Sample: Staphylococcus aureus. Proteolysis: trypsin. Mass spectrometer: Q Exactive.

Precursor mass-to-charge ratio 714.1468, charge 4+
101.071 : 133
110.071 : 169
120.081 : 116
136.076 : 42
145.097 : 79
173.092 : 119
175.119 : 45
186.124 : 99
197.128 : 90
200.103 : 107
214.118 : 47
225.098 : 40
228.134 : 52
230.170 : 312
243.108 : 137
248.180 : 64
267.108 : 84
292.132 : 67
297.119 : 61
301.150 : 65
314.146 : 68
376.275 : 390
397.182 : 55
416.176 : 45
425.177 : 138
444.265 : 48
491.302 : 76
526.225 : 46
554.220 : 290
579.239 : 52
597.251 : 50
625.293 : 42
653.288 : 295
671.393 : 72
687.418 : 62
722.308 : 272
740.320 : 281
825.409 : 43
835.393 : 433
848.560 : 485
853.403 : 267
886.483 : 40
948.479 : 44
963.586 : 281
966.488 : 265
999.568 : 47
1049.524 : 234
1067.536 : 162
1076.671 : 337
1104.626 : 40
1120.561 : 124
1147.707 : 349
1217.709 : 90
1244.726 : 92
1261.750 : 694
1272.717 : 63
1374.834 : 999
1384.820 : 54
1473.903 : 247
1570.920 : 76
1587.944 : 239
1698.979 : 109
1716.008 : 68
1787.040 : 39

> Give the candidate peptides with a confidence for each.
* SAEHEVSILTAQNVLNAIDK[+229.1629]DK[+229.1629] - 99%

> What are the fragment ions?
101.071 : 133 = immonium Q
110.071 : 169 = immonium H
120.081 : 116 = ?
136.076 : 42 = ?
145.097 : 79 = internal TA-CO
173.092 : 119 = internal TA
175.119 : 45 = ?
186.124 : 99 = internal NV-CO
197.128 : 90 = ?
200.103 : 107 = internal AQ
214.118 : 47 = internal NV
225.098 : 40 = ?
228.134 : 52 = internal LN
230.170 : 312 = cleaved tag
243.108 : 137 = internal QN
248.180 : 64 = ?
267.108 : 84 = internal EH
292.132 : 67 = ?
297.119 : 61 = ?
301.150 : 65 = internal TAQ
314.146 : 68 = internal AQN
376.275 : 390 = y1
397.182 : 55 = a4
416.176 : 45 = ?
425.177 : 138 = b4
444.265 : 48 = ?
491.302 : 76 = y2
526.225 : 46 = a5
554.220 : 290 = b5
579.239 : 52 = ?
597.251 : 50 = ?
625.293 : 42 = a6
653.288 : 295 = b6
671.393 : 72 = ?
687.418 : 62 = ?
722.308 : 272 = b7-H2O
740.320 : 281 = b7
825.409 : 43 = a8
835.393 : 433 = b8-H2O
848.560 : 485 = y3
853.403 : 267 = b8
886.483 : 40 = ?
948.479 : 44 = b9-H2O
963.586 : 281 = y4
966.488 : 265 = b9
999.568 : 47 = ?
1049.524 : 234 = b10-H2O
1067.536 : 162 = b10
1076.671 : 337 = y5
1104.626 : 40 = ?
1120.561 : 124 = b11-H2O
1147.707 : 349 = y6
1217.709 : 90 = ?
1244.726 : 92 = y7-NH3
1261.750 : 694 = y7
1272.717 : 63 = ?
1374.834 : 999 = y8
1384.820 : 54 = ?
1473.903 : 247 = y9
1570.920 : 76 = y10-NH3
1587.944 : 239 = y10
1698.979 : 109 = y11-NH3
1716.008 : 68 = y11
1787.040 : 39 = y12

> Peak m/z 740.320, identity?
m/z 740.320, ion b7, the first 7 residues (SAEHEVS), charge 1+.

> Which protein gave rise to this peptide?
D-alanine--D-alanine ligase (ddl, P63891), residues 14 to 35.